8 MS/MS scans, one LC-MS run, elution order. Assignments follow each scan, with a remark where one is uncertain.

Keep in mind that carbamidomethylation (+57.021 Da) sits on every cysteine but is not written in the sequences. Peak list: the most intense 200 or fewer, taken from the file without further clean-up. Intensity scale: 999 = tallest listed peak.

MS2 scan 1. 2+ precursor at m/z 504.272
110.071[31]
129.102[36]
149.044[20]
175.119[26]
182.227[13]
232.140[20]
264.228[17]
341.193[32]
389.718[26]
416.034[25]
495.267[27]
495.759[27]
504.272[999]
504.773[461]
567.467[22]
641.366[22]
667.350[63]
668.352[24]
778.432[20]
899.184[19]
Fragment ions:
* 175.119 = y1 +R
* 232.140 = y2 +G
* 667.350 = y7
* 341.193 = b3 +PSR
* 495.267 = b5 +PG
* 495.759 = precursor-17(2+)
* 504.272 = precursor(2+)
* 504.773 = precursor(2+) isotope
* 668.352 = y7 isotope
Peptide call: PSRPGPPSGR (confidence 0.85) or something unlisted (confidence 0.15)
PTMs: none
Protein match: Lipolysis-stimulated lipoprotein receptor (LSR, Q86X29)
Measured neutral mass: 1006.529 Da

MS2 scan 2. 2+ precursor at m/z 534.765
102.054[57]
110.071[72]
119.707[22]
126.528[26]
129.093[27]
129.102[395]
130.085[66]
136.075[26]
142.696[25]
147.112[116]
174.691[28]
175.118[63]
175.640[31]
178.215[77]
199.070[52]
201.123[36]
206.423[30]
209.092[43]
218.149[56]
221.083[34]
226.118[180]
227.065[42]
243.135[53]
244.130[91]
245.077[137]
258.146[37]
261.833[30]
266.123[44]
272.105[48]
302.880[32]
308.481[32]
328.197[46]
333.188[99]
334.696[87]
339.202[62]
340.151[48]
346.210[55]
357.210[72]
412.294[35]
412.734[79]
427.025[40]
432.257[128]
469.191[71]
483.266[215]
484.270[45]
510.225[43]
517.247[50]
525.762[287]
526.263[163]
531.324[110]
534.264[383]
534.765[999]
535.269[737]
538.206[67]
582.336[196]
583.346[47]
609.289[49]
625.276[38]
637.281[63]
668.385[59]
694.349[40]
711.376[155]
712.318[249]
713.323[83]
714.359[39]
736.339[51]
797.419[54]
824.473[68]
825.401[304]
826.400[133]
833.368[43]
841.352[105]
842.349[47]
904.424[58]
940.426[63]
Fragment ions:
* 147.112 = y1 +K
* 218.149 = y2 +A
* 346.210 = y3 +Q
* 483.266 = y4 +H
* 582.336 = y5 +V
* 711.376 = y6 +E
* 412.734 = y7(2+) +L
* 245.077 = b2 +ED
* 129.102 = y1-18
* 130.085 = y1-17
* 201.123 = y2-17
* 328.197 = y3-18
* 694.349 = y6-17
* 227.065 = b2-18
* 340.151 = b3-18
* 469.191 = b4-18
* 833.368 = b7-18
* 904.424 = b8-18
* 102.054 = a1
* 525.762 = precursor-18(2+)
* 534.765 = precursor(2+)
* 110.071 = H immonium
* 484.270 = y4 isotope
* 526.263 = precursor-18(2+) isotope
* 535.269 = precursor(2+) isotope
Peptide call: EDLEVHQAK (confidence 0.90)
PTMs: none
Measured neutral mass: 1067.515 Da

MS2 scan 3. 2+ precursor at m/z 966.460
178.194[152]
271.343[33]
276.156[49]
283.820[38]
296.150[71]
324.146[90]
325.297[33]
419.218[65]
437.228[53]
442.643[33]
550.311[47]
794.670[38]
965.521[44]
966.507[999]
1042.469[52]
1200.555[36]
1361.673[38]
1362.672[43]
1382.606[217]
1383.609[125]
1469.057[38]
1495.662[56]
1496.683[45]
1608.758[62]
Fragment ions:
* 1042.469 = y9
* 1382.606 = y12 +PQD
* 1608.758 = y14 +IL
* 324.146 = b2 +HW
* 437.228 = b3 +I
* 550.311 = b4 +L
* 419.218 = b3-18
* 296.150 = a2
* 1383.609 = y12 isotope
Peptide call: HWILPQDYD(-h2o)HAQAEAR (confidence 0.30) or something unlisted (confidence 0.70)
Measured neutral mass: 1930.905 Da

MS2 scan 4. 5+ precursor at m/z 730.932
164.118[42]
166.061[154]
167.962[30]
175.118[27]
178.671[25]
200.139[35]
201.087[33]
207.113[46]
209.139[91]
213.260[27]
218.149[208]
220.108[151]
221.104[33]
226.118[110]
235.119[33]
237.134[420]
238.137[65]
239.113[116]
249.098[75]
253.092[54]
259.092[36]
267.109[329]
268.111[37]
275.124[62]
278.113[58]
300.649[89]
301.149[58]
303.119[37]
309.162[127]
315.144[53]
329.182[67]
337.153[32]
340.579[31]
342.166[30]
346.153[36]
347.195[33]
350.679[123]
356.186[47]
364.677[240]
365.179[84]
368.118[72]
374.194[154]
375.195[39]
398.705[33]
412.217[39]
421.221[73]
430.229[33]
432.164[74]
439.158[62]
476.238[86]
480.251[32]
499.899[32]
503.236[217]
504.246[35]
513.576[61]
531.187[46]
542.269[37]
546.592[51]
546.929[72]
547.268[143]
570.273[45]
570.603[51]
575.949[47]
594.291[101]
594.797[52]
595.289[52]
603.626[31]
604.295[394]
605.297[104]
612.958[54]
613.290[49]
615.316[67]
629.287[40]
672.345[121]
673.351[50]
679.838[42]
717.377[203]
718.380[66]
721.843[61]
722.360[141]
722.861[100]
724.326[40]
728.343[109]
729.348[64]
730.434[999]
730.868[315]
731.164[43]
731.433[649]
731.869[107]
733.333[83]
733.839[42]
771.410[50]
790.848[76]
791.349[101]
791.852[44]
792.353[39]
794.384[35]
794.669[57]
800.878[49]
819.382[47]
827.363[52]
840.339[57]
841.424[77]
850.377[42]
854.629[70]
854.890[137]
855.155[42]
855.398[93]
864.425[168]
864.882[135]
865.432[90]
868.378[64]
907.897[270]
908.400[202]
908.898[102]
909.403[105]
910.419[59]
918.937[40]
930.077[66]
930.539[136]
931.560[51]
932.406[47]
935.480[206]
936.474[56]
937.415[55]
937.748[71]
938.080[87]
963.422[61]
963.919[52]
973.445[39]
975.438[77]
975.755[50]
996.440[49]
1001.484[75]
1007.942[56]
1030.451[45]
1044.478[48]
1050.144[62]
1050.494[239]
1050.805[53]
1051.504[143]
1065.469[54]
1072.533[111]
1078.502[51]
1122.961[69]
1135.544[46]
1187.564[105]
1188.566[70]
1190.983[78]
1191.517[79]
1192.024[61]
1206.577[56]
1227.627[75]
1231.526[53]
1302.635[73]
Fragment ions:
* 218.149 = y2 +AK
* 347.195 = y3 +E
* 476.238 = y4 +E
* 547.268 = y5 +A
* 604.295 = y6 +G
* 717.377 = y7 +L
* 935.480 = y9 +AF
* 1050.494 = y10 +D
* 1187.564 = y11 +H
* 594.291 = y11(2+)
* 733.333 = y13(2+) +YD
* 790.848 = y14(2+) +D
* 907.897 = y16(2+) +SF
* 1190.983 = y21(2+)
* 827.363 = y22(3+) +V
* 937.415 = y25(3+) +SDK
* 1050.144 = y28(3+) +PQL
* 237.134 = b2 +VH
* 374.194 = b3 +H
* 503.236 = b4 +E
* 300.649 = b5(2+) +P
* 728.343 = b6 +Q
* 364.677 = b6(2+)
* 841.424 = b7 +L
* 421.221 = b7(2+)
* 819.382 = b14(2+)
* 546.592 = b14(3+)
* 570.273 = b15(3+) +A
* 918.937 = b16(2+) +Q
* 612.958 = b16(3+)
* 200.139 = y2-18
* 329.182 = y3-18
* 350.679 = y7-17(2+)
* 724.326 = y13-18(2+)
* 963.422 = y17-17(2+)
* 1231.526 = y22-18(2+)
* 356.186 = b3-18
* 412.217 = b7-18(2+)
* 910.419 = b16-17(2+)
* 209.139 = a2
* 201.087 = internal AE
* 226.118 = internal PQ
* 239.113 = internal HE-28
* 249.098 = internal HE-18
* 253.092 = internal HN(deam)
* 259.092 = internal EE
* 267.109 = internal HE
* 275.124 = internal HH
* 368.118 = internal HN(deam)D
* 430.229 = internal SDKV
* 439.158 = internal HN(deam)DA
* 531.187 = internal DYDH
* 238.137 = b2 isotope
* 268.111 = internal HE isotope
* 301.149 = b5(2+) isotope
* 365.179 = b6(2+) isotope
* 375.195 = b3 isotope
* 546.929 = b14(3+) isotope
* 570.603 = b15(3+) isotope
* 594.797 = y11(2+) isotope
* 605.297 = y6 isotope
* 613.290 = b16(3+) isotope
* 718.380 = y7 isotope
* 729.348 = b6 isotope
* 733.839 = y13(2+) isotope
* 791.349 = y14(2+) isotope
* 791.852 = y14(2+) 2nd isotope
* 792.353 = y14(2+) 3rd isotope
* 908.400 = y16(2+) isotope
* 908.898 = y16(2+) 2nd isotope
* 909.403 = y16(2+) 3rd isotope
* 936.474 = y9 isotope
* 937.748 = y25(3+) isotope
* 938.080 = y25(3+) 2nd isotope
* 963.919 = y17-17(2+) isotope
* 1051.504 = y10 isotope
* 1188.566 = y11 isotope
Peptide call: VHHEPQLSDKVHN(deam)DAQSFDYDHDAFLGAEEAK (confidence 0.85) or VHHEPQLSDKVHNDAQ(deam)SFDYDHDAFLGAEEAK (confidence 0.10)
PTMs: deamidation on N13
Protein match: Calumenin (CALU, O43852)
Measured neutral mass: 3649.624 Da

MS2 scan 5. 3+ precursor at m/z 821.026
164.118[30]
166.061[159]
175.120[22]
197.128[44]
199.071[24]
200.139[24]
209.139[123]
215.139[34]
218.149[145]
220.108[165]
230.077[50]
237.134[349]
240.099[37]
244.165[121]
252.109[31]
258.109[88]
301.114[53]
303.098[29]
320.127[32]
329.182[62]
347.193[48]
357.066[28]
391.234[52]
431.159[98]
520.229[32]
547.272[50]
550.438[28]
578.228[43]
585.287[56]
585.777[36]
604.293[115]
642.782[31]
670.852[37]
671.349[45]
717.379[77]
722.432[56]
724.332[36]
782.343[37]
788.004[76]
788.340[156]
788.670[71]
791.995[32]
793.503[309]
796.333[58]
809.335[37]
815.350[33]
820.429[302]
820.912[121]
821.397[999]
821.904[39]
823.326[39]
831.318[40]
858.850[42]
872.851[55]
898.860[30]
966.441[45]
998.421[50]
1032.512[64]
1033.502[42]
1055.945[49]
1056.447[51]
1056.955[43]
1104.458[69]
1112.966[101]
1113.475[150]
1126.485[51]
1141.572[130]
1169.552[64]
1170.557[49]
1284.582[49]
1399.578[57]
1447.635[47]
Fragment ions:
* 218.149 = y2 +AK
* 347.193 = y3 +E
* 547.272 = y5 +AE
* 604.293 = y6 +G
* 717.379 = y7 +L
* 1032.512 = y10 +D(-h2o)AF
* 1169.552 = y11 +H
* 585.287 = y11(2+)
* 1284.582 = y12 +D
* 1447.635 = y13 +Y
* 724.332 = y13(2+)
* 998.421 = y18(2+)
* 1055.945 = y19(2+) +D
* 1112.966 = y20(2+) +N
* 788.004 = y21(3+) +H
* 237.134 = b2 +VH
* 872.851 = b15(2+)
* 200.139 = y2-18
* 329.182 = y3-18
* 1104.458 = y20-17(2+)
* 209.139 = a2
* 815.350 = precursor-17(3+)
* 240.099 = internal GAE-18
* 258.109 = internal GAE
* 301.114 = internal NDA
* 788.340 = y21(3+) isotope
* 788.670 = y21(3+) 2nd isotope
* 1056.447 = y19(2+) isotope
* 1056.955 = y19(2+) 2nd isotope
* 1113.475 = y20(2+) isotope
* 1170.557 = y11 isotope
Peptide call: VHNDAQSFDYDHD(-h2o)AFLGAEEAK (confidence 0.85) or something unlisted (confidence 0.15)
PTMs: dehydration on D13
Protein match: Calumenin (CALU, O43852)
Measured neutral mass: 2460.056 Da

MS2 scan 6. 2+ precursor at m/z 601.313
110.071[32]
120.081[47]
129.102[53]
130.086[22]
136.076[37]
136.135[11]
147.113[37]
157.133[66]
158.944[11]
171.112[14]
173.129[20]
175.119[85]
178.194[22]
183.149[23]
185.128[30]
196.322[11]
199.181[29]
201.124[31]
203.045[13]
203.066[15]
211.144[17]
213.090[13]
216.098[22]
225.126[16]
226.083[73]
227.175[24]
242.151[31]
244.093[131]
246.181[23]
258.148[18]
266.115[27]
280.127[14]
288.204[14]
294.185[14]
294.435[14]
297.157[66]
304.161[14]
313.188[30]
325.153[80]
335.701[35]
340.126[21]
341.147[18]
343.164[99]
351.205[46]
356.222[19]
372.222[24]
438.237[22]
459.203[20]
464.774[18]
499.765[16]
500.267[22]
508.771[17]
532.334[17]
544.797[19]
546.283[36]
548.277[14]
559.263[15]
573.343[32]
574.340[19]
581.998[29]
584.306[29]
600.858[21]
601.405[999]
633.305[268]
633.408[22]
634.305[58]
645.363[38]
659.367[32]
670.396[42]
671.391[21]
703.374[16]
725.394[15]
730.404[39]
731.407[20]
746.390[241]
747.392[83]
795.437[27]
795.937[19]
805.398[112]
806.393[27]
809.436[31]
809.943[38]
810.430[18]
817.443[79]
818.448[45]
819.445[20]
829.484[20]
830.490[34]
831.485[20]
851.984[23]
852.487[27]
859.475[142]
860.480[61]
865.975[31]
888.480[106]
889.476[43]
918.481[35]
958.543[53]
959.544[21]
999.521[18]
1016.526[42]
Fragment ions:
* 147.113 = y1 +K
* 294.185 = y2 +F
* 351.205 = y3 +G
* 633.305 = y7
* 746.390 = y8 +I
* 859.475 = y9 +L
* 958.543 = y10 +V
* 244.093 = b2 +EN
* 343.164 = b3 +V
* 129.102 = y1-18
* 130.086 = y1-17
* 559.263 = y6-17
* 280.127 = y6-17(2+)
* 226.083 = b2-18
* 325.153 = b3-18
* 438.237 = b4-18
* 216.098 = a2
* 120.081 = F immonium
* 634.305 = y7 isotope
* 747.392 = y8 isotope
* 860.480 = y9 isotope
* 959.544 = y10 isotope
Peptide call: ENVLIGD(-h2o)GAGFK (confidence 0.85) or something unlisted (confidence 0.15)
PTMs: dehydration on D7
Protein match: Medium-chain specific acyl-CoA dehydrogenase, mitochondrial (ACADM, P11310)
Measured neutral mass: 1200.611 Da

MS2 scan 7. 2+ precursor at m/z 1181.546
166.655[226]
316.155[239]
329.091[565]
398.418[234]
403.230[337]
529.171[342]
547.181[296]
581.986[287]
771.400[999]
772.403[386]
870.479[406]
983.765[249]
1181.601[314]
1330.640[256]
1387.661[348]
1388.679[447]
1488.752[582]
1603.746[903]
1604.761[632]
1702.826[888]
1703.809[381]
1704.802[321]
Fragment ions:
* 403.230 = y3 +EVR
* 771.400 = y7
* 870.479 = y8 +V
* 1488.752 = y14
* 1603.746 = y15 +D
* 1702.826 = y16 +V
* 547.181 = b5
* 329.091 = b3-18
* 529.171 = b5-18
* 772.403 = y7 isotope
* 1604.761 = y15 isotope
Peptide call: EGCEAIVDTGTS(fo)LMVGPVDEVR (confidence 0.30) or EGCEAIVDTGT(fo)SLMVGPVDEVR (confidence 0.05) or EGCEAIVDT(fo)GTSLMVGPVDEVR (confidence 0.05) or something unlisted (confidence 0.60)
Measured neutral mass: 2361.077 Da

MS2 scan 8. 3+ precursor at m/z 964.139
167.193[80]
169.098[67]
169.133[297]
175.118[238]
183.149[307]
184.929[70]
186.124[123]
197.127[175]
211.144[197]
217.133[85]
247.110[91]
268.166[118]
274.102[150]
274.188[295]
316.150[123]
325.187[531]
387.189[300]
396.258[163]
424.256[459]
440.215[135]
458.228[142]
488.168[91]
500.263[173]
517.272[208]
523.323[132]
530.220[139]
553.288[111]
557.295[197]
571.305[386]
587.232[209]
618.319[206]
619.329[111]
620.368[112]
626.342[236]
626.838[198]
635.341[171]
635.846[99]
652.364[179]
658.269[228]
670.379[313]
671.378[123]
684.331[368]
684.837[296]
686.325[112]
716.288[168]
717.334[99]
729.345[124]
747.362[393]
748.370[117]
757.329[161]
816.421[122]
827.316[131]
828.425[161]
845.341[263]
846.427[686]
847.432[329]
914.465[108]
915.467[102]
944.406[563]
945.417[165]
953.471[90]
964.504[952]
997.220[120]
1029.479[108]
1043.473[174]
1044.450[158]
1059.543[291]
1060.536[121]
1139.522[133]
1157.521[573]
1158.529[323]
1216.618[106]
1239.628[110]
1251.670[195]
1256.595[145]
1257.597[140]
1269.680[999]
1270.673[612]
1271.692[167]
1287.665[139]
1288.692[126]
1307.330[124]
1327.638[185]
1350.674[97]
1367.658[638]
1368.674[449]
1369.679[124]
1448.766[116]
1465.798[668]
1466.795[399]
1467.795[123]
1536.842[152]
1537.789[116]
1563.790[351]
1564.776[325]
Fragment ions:
* 175.118 = y1 +R
* 274.188 = y2 +V
* 716.288 = y6
* 845.341 = y7 +E
* 944.406 = y8 +V
* 1043.473 = y9 +V
* 1367.658 = y12 +PLN
* 684.331 = y12(2+)
* 1563.790 = y14 +PV
* 316.150 = b3 +LSD
* 387.189 = b4 +A
* 500.263 = b5 +L
* 571.305 = b6 +A
* 670.379 = b7 +V
* 1029.479 = b10 +EDD
* 1157.521 = b11 +Q
* 1256.595 = b12 +V
* 1327.638 = b13 +A
* 517.272 = y5-98
* 618.319 = y6-98
* 747.362 = y7-98
* 827.316 = y7-18
* 846.427 = y8-98
* 1059.543 = y10-98
* 1269.680 = y12-98
* 635.341 = y12-98(2+)
* 1465.798 = y14-98
* 1536.842 = y15-98
* 553.288 = b6-18
* 652.364 = b7-18
* 1139.522 = b11-18
* 169.098 = internal AP
* 169.133 = internal PV-28
* 183.149 = internal PL-28
* 197.127 = internal PV
* 211.144 = internal PL
* 268.166 = internal VAP
* 274.102 = internal SDA
* 325.187 = internal PLN
* 424.256 = internal VPLN
* 523.323 = internal PLNVV
* 635.846 = y12-98(2+) isotope
* 671.378 = b7 isotope
* 684.837 = y12(2+) isotope
* 748.370 = y7-98 isotope
* 847.432 = y8-98 isotope
* 945.417 = y8 isotope
* 1158.529 = b11 isotope
* 1257.597 = b12 isotope
* 1270.673 = y12-98 isotope
* 1466.795 = y14-98 isotope
* 1467.795 = y14-98 2nd isotope
Peptide call: LSDALAVEDDQVAPVPLNVVETSSS(ph)VR (confidence 0.45) or LSDALAVEDDQVAPVPLNVVETSS(ph)SVR (confidence 0.30) or LSDALAVEDDQVAPVPLNVVETS(ph)SSVR (confidence 0.25)
Protein match: Kinectin (KTN1, Q86UP2)
Measured neutral mass: 2889.395 Da

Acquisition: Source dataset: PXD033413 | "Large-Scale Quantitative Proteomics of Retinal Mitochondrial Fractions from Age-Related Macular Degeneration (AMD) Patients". Source species: Homo sapiens. The peptides come from proteins digested with trypsin. Source instrument: Orbitrap Fusion Lumos.